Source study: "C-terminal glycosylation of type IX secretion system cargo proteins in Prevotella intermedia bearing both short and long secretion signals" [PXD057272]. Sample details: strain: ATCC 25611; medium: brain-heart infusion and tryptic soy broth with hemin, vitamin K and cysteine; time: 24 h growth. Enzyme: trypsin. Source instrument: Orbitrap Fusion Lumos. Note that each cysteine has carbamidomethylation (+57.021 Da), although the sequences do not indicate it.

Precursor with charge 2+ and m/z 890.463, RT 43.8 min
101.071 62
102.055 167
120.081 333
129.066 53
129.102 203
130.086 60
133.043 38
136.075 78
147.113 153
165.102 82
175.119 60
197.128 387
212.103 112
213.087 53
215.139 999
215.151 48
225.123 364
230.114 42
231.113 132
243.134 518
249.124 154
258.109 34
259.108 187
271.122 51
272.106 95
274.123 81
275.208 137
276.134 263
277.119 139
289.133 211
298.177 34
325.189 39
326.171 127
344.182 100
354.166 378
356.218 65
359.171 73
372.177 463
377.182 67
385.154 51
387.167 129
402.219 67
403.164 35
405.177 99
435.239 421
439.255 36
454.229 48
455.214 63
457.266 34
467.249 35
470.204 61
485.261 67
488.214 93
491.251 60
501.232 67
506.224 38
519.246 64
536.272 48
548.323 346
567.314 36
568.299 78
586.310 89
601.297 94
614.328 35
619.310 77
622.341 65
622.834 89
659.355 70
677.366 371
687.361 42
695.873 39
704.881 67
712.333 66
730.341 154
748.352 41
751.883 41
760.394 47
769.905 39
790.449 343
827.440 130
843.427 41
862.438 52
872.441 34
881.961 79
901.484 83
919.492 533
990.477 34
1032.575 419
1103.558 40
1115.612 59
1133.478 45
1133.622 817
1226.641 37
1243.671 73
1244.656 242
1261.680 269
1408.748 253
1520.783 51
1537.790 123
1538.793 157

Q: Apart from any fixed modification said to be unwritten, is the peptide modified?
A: No modification to report.

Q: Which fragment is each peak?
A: 147.11 is y1 +K, 275.21 is y2 +K, 435.24 is y3 +C, 548.32 is y4 +L, 677.37 is y5 +E, 790.45 is y6 +I, 919.49 is y7 +E, 1032.58 is y8 +L, 1133.62 is y9 +T, 567.31 is y9++, 1261.68 is y10 +Q, 1408.75 is y11 +F, 704.88 is y11++, 1537.79 is y12 +E, 243.13 is b2 +EI, 372.18 is b3 +E, 519.25 is b4 +F, 748.35 is b6 +QT, 990.48 is b8 +LE, 1103.56 is b9 +I, 129.10 is y1-H2O, 130.09 is y1-NH3, 659.36 is y5-H2O, 901.48 is y7-H2O, 1115.61 is y9-H2O, 1243.67 is y10-H2O, 1244.66 is y10-NH3, 622.34 is y10-H2O++, 622.83 is y10-NH3++, 695.87 is y11-H2O++, 760.39 is y12-H2O++, 225.12 is b2-H2O, 354.17 is b3-H2O, 501.23 is b4-H2O, 730.34 is b6-H2O, 843.43 is b7-H2O, 102.06 is a1, 215.14 is a2, 344.18 is a3, 491.25 is a4, 212.10 is int. QT-H2O, 230.11 is int. QT, 249.12 is int. EF-CO, 259.11 is int. EF-H2O, 274.12 is int. LC, 276.13 is int. FQ, 277.12 is int. EF, 289.13 is int. CK, 356.22 is int. LEI, 359.17 is int. FQT-H2O, 377.18 is int. FQT, 385.15 is int. ELC-H2O, 387.17 is int. EFQ-H2O, 402.22 is int. LCK, 403.16 is int. ELC, 405.18 is int. EFQ, 457.27 is int. TLEI, 485.26 is int. LEIE, 506.22 is int. EFQT, 101.07 is Imm-Q, 120.08 is Imm-F, 133.04 is Imm-C(cam), 1538.79 is y12 isotope

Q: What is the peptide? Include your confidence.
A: EIEFQTLEIELCKK - 99%

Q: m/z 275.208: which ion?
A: m/z 275.208 is due to y2, that is, the last 2 residues (KK), charge 1+.

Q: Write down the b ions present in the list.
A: b2, b3, b4, b6, b8 and b9.

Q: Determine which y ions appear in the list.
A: y1, y2, y3, y4, y5, y6, y7, y8, y9, y10, y11 and y12.

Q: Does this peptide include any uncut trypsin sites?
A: 1, C-terminal to K13.